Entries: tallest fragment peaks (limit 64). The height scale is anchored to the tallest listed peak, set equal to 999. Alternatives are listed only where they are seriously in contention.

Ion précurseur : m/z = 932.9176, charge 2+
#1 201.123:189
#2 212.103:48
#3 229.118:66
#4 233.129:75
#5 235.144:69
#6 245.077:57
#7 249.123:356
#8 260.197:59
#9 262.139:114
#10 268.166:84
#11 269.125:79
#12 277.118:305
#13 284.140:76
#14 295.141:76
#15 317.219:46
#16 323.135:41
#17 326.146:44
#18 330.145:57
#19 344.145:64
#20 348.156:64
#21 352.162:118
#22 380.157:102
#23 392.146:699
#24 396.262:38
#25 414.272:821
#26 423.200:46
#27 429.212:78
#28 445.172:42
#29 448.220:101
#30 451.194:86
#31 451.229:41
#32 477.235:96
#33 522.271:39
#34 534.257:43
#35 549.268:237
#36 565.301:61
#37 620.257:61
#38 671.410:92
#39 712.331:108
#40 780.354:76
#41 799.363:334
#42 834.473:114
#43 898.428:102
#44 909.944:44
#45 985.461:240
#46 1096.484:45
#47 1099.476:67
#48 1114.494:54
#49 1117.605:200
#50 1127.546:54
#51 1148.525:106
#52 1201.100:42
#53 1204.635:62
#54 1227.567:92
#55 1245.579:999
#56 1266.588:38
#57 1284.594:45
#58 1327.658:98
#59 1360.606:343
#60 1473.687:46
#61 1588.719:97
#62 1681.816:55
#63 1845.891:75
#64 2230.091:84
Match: FEDIDPYSVSYTWDK
Confidence in the match: 99%
Molecular formula: C87H117N17O29
Explained intensity: 58%
Source protein: Heat shock protein homolog SSE2 (SSE2, P32590)
Taxon: Saccharomyces cerevisiae
Peak identities: 262.139 y2, 448.220 y3, 549.268 y4, 712.331 y5, 799.363 y6, 898.428 y7, 985.461 y8, 1148.525 y9, 1245.579 y10, 1360.606 y11, 1473.687 y12, 1588.719 y13, 277.118 b2, 392.146 b3, 620.257 b5, 1227.567 y10-18, 249.123 a2, 201.123 internal DI-28, 229.118 internal DI, 245.077 internal ED, 330.145 internal PYS-18, 344.145 internal DID, 348.156 internal PYS, 534.257 internal PYSVS

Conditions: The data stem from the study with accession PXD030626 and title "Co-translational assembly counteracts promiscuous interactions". Organism of origin: Saccharomyces cerevisiae. Sample details: material: affinity pull-down eluate. Proteins were digested with trypsin. The instrument was Orbitrap Fusion Lumos. The software merged each recognised isotope cluster into one peak at charge 1.